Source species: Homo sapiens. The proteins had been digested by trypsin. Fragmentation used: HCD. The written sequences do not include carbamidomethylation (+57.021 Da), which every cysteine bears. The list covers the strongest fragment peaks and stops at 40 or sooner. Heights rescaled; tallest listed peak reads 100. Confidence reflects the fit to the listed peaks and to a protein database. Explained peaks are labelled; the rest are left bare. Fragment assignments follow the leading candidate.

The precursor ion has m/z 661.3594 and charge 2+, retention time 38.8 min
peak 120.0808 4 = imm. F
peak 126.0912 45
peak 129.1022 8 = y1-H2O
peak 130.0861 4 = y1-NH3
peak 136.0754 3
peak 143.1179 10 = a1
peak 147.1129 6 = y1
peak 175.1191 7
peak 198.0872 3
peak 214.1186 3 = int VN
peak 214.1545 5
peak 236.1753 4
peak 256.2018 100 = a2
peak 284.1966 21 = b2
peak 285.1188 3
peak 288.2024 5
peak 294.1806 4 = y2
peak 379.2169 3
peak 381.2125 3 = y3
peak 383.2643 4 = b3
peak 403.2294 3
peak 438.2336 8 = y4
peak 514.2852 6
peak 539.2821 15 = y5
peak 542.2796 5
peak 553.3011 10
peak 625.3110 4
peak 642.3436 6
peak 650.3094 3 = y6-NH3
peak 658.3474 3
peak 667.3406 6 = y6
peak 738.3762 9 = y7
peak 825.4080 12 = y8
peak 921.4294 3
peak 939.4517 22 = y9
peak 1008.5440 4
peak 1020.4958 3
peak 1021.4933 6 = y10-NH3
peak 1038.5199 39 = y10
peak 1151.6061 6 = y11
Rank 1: [Acetyl]-KIVNSAQTGSFK
Confidence: 90%
Close rivals: K[Acetyl]IVNSAQTGSFK, probability 5%
Positional isomers that this scan does not fully resolve.
Modifications: acetylation on the N-terminus; Calculated mass: 1320.7038 Da; Backbone bonds with an ion: 11 of 11; Protein: ATP synthase F(0) complex subunit g, mitochondrial (ATP5MG, O75964); Protein's organism: Homo sapiens; Measured neutral mass: 1320.704 Da; Order not shown by the fragments: none